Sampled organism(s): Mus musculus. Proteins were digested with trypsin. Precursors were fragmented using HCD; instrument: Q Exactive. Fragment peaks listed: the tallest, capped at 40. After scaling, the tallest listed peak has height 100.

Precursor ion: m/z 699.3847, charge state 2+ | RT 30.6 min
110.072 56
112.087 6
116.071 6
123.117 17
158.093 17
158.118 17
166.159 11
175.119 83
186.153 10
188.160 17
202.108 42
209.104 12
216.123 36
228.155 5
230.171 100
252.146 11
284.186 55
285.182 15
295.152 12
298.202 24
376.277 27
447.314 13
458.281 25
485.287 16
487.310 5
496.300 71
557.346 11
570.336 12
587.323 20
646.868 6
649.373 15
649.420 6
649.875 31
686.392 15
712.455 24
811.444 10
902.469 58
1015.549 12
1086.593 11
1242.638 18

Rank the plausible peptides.
[TMT6plex]-K[Succinyl]ELSDIAHR, 90%

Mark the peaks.
230.171,cleaved tag
175.119,y1+
496.300,y4+
902.469,b5+
110.072,H immonium
458.281,b1+
587.323,b2+
158.093,y1-NH3+
1015.549,b6+
295.152,y2-NH3+
1086.593,b7+
811.444,y7+
112.087,R-NH3 immonium

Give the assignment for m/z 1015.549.
For m/z 1015.549, the assignment is b6+: the first 6 residues (KELSDI), charge 1+.

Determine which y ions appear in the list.
y1, y4 and y7.

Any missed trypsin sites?
No site was missed.

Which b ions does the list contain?
b1, b2, b5, b6 and b7.